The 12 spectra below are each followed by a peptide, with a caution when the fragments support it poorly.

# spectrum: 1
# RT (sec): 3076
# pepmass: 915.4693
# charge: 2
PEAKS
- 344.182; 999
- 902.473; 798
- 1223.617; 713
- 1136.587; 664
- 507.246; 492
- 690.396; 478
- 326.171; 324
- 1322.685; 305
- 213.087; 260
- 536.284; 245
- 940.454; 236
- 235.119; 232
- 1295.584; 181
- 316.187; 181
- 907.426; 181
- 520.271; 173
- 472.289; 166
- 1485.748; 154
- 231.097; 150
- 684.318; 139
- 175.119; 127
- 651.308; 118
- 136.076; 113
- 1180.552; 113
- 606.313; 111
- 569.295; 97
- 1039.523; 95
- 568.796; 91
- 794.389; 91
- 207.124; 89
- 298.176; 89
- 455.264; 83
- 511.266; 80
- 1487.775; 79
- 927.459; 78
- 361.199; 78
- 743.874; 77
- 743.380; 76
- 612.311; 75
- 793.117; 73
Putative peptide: (carb)-STLYVSPHPDAFPSLR
Confidence in the match: 70%
Close rivals: none of these (30%)
Precursor neutral mass: 1828.924 Da
Peak identities: 136.08 (imm Y) | 175.12 (y1) | 207.12 (int(PH-CO)) | 213.09 (int(PD)) | 235.12 (int(PH)) | 298.18 (int(PSL)) | 455.26 (y4-NH3) | 472.29 (y4) | 511.27 (y9-H2O 2+) | 520.27 (y9 2+) | 568.80 (y10 2+) | 569.30 (y10 2+ isotope) | 612.31 (y11 2+) | 690.40 (y6) | 743.38 (y13 2+) | 902.47 (y8) | 1039.52 (y9) | 1136.59 (y10) | 1223.62 (y11) | 1322.69 (y12) | 1485.75 (y13)

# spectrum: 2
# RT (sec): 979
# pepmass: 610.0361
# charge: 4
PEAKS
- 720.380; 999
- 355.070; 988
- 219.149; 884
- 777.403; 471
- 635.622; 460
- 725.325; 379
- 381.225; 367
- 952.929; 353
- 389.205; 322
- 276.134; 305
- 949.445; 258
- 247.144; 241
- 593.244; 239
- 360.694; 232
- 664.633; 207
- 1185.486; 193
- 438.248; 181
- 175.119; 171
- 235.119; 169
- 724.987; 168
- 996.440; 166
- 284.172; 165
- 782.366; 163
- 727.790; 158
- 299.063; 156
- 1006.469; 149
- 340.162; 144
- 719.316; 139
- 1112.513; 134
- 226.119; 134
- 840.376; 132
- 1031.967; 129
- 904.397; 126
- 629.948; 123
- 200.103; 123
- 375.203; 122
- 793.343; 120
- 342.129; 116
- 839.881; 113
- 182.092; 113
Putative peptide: VFQASPEDH(cam)EKYGGDPQNPHK
Confidence in the match: 30%
Close rivals: VFQASPEDHEK(cam)YGGDPQNPHK (20%); VFQASPEDHE(cam)KYGGDPQNPHK (10%); VFQASPEDHEKYGGD(cam)PQNPHK (5%); none of these (35%)
The peaks do not settle the modification site.
Precursor neutral mass: 2436.115 Da
Peak identities (first sequence): 200.10 (int(QA)) | 219.15 (a2) | 226.12 (int(PQ)) | 235.12 (int(PH)) | 247.14 (b2) | 276.13 (int(FQ)) | 284.17 (y2) | 340.16 (int(PQN)) | 342.13 (int(PED)) | 360.69 (y6 2+) | 375.20 (b3) | 381.23 (y3) | 635.62 (y16 3+) | 664.63 (y17 3+) | 720.38 (y6) | 782.37 (y13 2+) | 793.34 (b14-NH3 2+) | 839.88 (y14 2+) | 840.38 (y14 2+ isotope) | 904.40 (y15 2+) | 949.45 (y9) | 952.93 (y16 2+) | 996.44 (y17 2+) | 1031.97 (y18 2+) | 1112.51 (y10)

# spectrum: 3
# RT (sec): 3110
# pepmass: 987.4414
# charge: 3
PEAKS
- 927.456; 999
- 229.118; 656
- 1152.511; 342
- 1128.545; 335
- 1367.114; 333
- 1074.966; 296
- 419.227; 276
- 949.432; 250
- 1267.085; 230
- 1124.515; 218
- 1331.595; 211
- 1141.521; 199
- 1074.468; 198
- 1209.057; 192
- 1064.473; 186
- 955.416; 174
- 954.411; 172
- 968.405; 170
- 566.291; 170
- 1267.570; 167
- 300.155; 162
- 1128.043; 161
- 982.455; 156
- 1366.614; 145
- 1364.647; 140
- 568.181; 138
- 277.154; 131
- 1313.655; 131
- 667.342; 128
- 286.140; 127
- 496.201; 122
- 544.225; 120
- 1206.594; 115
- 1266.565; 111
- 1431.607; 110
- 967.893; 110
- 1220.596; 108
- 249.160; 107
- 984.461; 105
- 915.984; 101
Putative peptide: VEAEDVGVY(ph)YC(cam)ANLQELPYTFGGGTK
Confidence in the match: 45%
Close rivals: VEAEDVGVYY(ph)C(cam)ANLQELPYTFGGGTK (40%); none of these (15%)
The peaks do not settle the modification site.
Precursor neutral mass: 2959.302 Da
Peak identities (first sequence): 229.12 (b2) | 300.16 (b3) | 419.23 (y5) | 544.23 (b5) | 566.29 (y6) | 667.34 (y7) | 927.46 (y9) | 1209.06 (y21 2+) | 1266.57 (y22 2+) | 1366.61 (y24 2+) | 1367.11 (y24 2+ isotope)

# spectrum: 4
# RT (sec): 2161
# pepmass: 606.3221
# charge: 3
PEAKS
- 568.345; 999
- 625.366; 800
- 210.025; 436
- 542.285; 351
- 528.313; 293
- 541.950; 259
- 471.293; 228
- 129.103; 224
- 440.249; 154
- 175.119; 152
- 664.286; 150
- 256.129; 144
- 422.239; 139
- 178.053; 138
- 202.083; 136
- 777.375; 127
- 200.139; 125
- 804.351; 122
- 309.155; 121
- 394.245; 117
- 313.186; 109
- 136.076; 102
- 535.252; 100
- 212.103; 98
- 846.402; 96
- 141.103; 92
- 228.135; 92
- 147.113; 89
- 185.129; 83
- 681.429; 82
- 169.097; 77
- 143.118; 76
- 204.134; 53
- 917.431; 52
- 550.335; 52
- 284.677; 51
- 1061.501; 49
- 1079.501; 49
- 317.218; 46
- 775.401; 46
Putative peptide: (cam)-SKFDELSASNLPPNLK
Confidence in the match: 20%
Close rivals: SK(cam)FDELSASNLPPNLK (15%); none of these (65%)
The peaks do not settle the modification site.
Precursor neutral mass: 1815.944 Da
Peak identities (first sequence): 129.10 (y1-H2O) | 147.11 (y1) | 256.13 (b2-NH3) | 284.68 (y5 2+) | 309.16 (int(PPN)) | 422.24 (int(NLPP)) | 471.29 (y4) | 535.25 (b4) | 568.35 (y5) | 681.43 (y6) | 777.38 (b6) | 846.40 (b7-H2O) | 917.43 (b8-H2O)

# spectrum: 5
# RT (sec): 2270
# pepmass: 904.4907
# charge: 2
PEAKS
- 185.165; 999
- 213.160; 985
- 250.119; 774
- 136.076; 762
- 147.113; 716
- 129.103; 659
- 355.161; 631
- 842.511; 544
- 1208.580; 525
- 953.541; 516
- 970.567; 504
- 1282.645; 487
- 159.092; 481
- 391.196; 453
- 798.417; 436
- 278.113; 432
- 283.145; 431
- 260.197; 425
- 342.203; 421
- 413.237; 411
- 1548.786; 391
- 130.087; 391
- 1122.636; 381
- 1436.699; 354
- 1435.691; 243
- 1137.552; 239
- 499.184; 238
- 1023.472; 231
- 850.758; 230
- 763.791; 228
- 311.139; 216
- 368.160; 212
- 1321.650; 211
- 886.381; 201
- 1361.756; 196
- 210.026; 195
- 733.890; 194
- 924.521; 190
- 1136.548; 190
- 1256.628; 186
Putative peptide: LVEALC(cam)AEH(cam)QINLIK
Confidence in the match: 50%
Close rivals: LVEALC(cam)AE(cam)HQINLIK (20%); none of these (30%)
The peaks do not settle the modification site.
Precursor neutral mass: 1806.967 Da
Peak identities (first sequence): 129.10 (y1-H2O) | 130.09 (y1-NH3) | 147.11 (y1) | 185.17 (a2) | 213.16 (b2) | 260.20 (y2) | 342.20 (b3) | 413.24 (b4) | 733.89 (y12 2+) | 798.42 (y13 2+) | 1122.64 (y9) | 1208.58 (b10) | 1282.65 (y10) | 1321.65 (b11) | 1435.69 (b12) | 1436.70 (b12 isotope) | 1548.79 (b13)

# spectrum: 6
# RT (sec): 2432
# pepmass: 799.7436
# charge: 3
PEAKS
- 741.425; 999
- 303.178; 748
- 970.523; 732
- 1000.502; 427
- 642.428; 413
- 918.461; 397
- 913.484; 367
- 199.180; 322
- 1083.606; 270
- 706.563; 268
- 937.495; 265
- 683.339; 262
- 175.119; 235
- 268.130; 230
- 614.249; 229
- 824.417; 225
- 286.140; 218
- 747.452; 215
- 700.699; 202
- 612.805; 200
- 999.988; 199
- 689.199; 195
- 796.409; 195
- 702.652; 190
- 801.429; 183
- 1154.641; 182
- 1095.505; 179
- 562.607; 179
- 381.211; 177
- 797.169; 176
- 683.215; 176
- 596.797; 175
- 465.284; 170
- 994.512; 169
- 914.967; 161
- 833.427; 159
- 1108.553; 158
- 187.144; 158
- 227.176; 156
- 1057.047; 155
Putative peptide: SPTLYGISH(cam)DDLKGDPLLDQR
Confidence in the match: 20%
Close rivals: SPTLYGISHDDLK(cam)GDPLLDQR (5%); SPTLYGISHD(cam)DLKGDPLLDQR (5%); SPTLYGISHDD(cam)LKGDPLLDQR (5%); none of these (65%)
The peaks do not settle the modification site.
Precursor neutral mass: 2396.209 Da
Peak identities (first sequence): 175.12 (y1) | 199.18 (int(LL-CO)) | 227.18 (int(LL)) | 268.13 (b3-H2O) | 286.14 (b3) | 303.18 (y2) | 381.21 (b4-H2O) | 741.43 (y6) | 801.43 (b8-H2O) | 824.42 (y14-H2O 2+) | 833.43 (y14 2+) | 913.48 (y8) | 918.46 (y16 2+) | 999.99 (y17 2+) | 1154.64 (y10)

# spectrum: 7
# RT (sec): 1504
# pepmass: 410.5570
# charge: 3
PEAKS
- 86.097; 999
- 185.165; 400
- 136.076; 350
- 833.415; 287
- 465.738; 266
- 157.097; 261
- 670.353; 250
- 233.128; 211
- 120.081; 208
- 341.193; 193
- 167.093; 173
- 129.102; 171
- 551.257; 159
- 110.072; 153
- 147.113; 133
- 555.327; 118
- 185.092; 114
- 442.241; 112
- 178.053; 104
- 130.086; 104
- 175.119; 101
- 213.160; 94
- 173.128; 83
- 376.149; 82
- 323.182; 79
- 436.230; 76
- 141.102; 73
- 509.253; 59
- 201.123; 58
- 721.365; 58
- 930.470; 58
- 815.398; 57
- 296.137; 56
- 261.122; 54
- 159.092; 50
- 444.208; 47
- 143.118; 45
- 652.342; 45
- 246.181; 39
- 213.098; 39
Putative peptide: VLSPYDLTH(cam)K
Confidence in the match: 90%
Calculated mass: 1228.6452 Da
Precursor error: +3.2 ppm
Cleavages seen: 8 of 9
Protein: Large ribosomal subunit protein uL16m (MRPL16, Q9NX20)
Protein's organism: Homo sapiens
Precursor neutral mass: 1228.649 Da
Peak identities: 86.10 (imm L/I) | 110.07 (imm H) | 129.10 (y1-H2O) | 130.09 (y1-NH3) | 136.08 (imm Y) | 147.11 (y1) | 157.10 (int(SP-CO)) | 173.13 (int(LS-CO)) | 185.09 (int(SP)) | 185.17 (a2) | 201.12 (int(LS)) | 213.16 (b2) | 233.13 (int(PY-CO)) | 261.12 (int(PY)) | 296.14 (int(TH(cam))) | 323.18 (y2-H2O) | 341.19 (y2) | 376.15 (int(PYD)) | 442.24 (y3) | 465.74 (y7 2+) | 509.25 (y8 2+) | 555.33 (y4) | 652.34 (y5-H2O) | 670.35 (y5) | 815.40 (y6-H2O) | 833.42 (y6) | 930.47 (y7)

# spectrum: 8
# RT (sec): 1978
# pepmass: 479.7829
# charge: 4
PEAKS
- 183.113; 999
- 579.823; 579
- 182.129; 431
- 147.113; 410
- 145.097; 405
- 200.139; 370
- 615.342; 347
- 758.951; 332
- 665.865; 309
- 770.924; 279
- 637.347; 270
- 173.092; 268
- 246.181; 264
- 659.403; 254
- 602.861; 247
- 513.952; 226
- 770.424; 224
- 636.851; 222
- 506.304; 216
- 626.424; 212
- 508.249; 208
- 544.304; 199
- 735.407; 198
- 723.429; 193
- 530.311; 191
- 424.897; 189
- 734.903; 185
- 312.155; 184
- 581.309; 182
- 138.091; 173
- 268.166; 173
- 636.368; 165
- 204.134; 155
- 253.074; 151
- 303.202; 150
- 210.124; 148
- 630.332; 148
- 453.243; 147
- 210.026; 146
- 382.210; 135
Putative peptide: QVTAAQLH(cam)LRDPVAIVK
Confidence in the match: 25%
Close rivals: QVTAAQLHLRD(cam)PVAIVK (10%); none of these (65%)
The peaks do not settle the modification site.
Precursor neutral mass: 1915.102 Da
Peak identities (first sequence): 145.10 (int(TA-CO)) | 147.11 (y1) | 173.09 (int(TA)) | 200.14 (a2) | 210.12 (b2-H2O) | 246.18 (y2) | 268.17 (int(PVA)) | 312.16 (b3-NH3) | 382.21 (b4-H2O) | 453.24 (b5-H2O) | 506.30 (y13 3+) | 579.82 (b10-NH3 2+) | 581.31 (b6-H2O) | 602.86 (y10 2+) | 626.42 (y6) | 659.40 (y11 2+) | 723.43 (y12 2+) | 734.90 (b13-H2O 2+) | 735.41 (b13-H2O 2+ isotope) | 758.95 (y13 2+) | 770.42 (b14-H2O 2+) | 770.92 (b14-H2O 2+ isotope)

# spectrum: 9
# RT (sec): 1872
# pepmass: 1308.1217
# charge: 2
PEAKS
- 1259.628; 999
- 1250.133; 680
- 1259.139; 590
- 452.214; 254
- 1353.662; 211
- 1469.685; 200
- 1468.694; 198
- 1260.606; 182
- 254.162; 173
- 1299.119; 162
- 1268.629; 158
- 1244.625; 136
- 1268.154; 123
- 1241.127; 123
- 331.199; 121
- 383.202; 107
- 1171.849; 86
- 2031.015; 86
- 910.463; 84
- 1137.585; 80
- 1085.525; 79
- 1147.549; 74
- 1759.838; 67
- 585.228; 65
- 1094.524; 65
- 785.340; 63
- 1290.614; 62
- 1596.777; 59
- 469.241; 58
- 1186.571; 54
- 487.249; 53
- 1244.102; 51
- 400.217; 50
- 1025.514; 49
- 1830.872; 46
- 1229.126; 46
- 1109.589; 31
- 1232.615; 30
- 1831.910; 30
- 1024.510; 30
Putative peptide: RPEPSTLENITDDKYATVSS(ph)PSK
Confidence in the match: 90%
Close rivals: RPEPSTLENITDDKYATVS(ph)SPSK (10%)
The peaks do not settle the modification site.
Calculated mass: 2614.2164 Da
Precursor error: +4.8 ppm
Cleavages seen: 12 of 22
Protein: OTU domain-containing protein 4 (OTUD4, Q01804)
Protein's organism: Homo sapiens
Precursor neutral mass: 2614.229 Da
Peak identities (first sequence): 254.16 (b2) | 331.20 (y3) | 383.20 (b3) | 400.22 (y4-H3PO4) | 487.25 (y5-H3PO4) | 585.23 (y5) | 785.34 (y7) | 910.46 (b8) | 1024.51 (b9) | 1109.59 (a10) | 1137.59 (b10) | 1147.55 (y10) | 1259.14 (p-H3PO4 2+) | 1299.12 (p-H2O 2+) | 1353.66 (b12) | 1468.69 (b13) | 1469.69 (b13 isotope) | 1596.78 (b14) | 1759.84 (b15) | 1830.87 (b16) | 2031.02 (b18)

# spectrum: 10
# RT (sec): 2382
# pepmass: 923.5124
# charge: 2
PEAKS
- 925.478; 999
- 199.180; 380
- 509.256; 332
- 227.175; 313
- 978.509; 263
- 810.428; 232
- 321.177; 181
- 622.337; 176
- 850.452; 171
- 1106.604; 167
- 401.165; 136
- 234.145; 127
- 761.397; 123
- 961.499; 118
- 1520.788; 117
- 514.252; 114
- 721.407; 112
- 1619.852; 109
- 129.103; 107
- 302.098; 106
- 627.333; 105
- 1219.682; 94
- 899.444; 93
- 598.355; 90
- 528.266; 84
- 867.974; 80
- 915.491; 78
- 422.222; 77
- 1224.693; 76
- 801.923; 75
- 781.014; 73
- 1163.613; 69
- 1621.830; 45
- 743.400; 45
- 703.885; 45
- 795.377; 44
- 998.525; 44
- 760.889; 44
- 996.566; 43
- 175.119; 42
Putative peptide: IIVDE(cam)LKQEVISTSSK
Confidence in the match: 40%
Close rivals: IIVD(cam)ELKQEVISTSSK (35%); none of these (25%)
The peaks do not settle the modification site.
Precursor neutral mass: 1845.010 Da
Peak identities (first sequence): 129.10 (y1-H2O) | 199.18 (a2) | 227.18 (b2) | 234.15 (y2) | 302.10 (int(DE(cam))) | 321.18 (y3) | 401.17 (int(VDE(cam))) | 422.22 (y4) | 509.26 (y5) | 514.25 (int(IVDE(cam))) | 622.34 (y6) | 627.33 (b5) | 721.41 (y7) | 760.89 (y13 2+) | 801.92 (y14-NH3 2+) | 810.43 (y14 2+) | 850.45 (y8) | 978.51 (y9) | 996.57 (b8) | 1106.60 (y10) | 1219.68 (y11) | 1224.69 (b10) | 1520.79 (y13) | 1619.85 (y14)

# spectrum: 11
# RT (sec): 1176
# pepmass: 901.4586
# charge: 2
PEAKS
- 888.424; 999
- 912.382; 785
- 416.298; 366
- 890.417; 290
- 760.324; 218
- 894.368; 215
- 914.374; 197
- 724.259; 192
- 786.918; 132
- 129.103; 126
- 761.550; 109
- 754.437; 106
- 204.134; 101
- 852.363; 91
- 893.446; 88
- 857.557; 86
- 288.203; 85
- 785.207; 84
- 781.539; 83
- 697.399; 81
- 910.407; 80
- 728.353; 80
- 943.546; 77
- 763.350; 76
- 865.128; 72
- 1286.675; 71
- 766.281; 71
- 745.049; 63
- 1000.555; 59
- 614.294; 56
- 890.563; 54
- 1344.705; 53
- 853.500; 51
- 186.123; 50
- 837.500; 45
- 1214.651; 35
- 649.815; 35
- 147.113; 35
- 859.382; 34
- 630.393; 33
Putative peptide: NDTK(cam)EDVFVHQTAIK
Confidence in the match: 30%
Close rivals: NDTKED(cam)VFVHQTAIK (5%); none of these (65%)
The peaks do not settle the modification site.
Precursor neutral mass: 1800.903 Da
Peak identities (first sequence): 129.10 (y1-H2O) | 147.11 (y1) | 697.40 (y6) | 763.35 (b13-NH3 2+) | 786.92 (y13 2+) | 859.38 (b7) | 943.55 (y8) | 1286.68 (y11)

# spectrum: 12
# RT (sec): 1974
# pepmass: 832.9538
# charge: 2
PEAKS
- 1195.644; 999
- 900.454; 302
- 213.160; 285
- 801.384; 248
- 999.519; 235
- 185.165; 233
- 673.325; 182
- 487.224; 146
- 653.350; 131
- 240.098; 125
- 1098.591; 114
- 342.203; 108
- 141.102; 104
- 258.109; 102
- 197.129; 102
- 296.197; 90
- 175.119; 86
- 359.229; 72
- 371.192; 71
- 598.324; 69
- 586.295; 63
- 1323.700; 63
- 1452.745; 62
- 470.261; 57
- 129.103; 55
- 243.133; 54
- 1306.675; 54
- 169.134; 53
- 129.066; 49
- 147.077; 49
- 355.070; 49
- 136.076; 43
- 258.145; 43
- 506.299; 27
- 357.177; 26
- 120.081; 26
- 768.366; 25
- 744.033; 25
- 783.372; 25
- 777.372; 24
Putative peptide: VLEQPVVVQSVGTD(-h2o)GR
Confidence in the match: 70%
Close rivals: VLEQPVVVQSVGT(-h2o)DGR (15%)
The peaks do not settle the modification site.
Protein: Large ribosomal subunit protein mL37 (MRPL37, Q9BZE1)
Protein's organism: Homo sapiens
Precursor neutral mass: 1663.893 Da
Peak identities (first sequence): 169.13 (int(PV-CO)) | 175.12 (y1) | 185.17 (a2) | 197.13 (int(PV)) | 213.16 (b2) | 240.10 (int(EQ-H2O)) | 243.13 (int(LE)) | 258.11 (int(EQ)) | 258.15 (int(VGT)) | 296.20 (int(PVV)) | 342.20 (b3) | 371.19 (int(LEQ)) | 470.26 (b4) | 487.22 (y5) | 586.30 (y6) | 598.32 (y12 2+) | 653.35 (y13-H2O 2+) | 673.33 (y7) | 783.37 (y8-H2O) | 801.38 (y8) | 900.45 (y9) | 999.52 (y10) | 1098.59 (y11) | 1195.64 (y12) | 1306.68 (y13-NH3) | 1323.70 (y13) | 1452.75 (y14)

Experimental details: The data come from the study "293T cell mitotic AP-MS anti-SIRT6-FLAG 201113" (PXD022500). Sample from Homo sapiens. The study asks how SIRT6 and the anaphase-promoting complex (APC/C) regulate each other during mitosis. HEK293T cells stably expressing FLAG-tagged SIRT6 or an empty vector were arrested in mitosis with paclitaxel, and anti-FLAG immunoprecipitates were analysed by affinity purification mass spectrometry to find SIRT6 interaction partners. The sample: strain: HEK293T; material: cells; treatment: paclitaxel (mitotic arrest); time: mitosis; medium: DMEM with 10% fetal bovine serum; extract: anti-FLAG immunoprecipitation, in-gel digest. Digestion of the proteins employed trypsin. MS/MS on Q Exactive HF, fragmentation by HCD.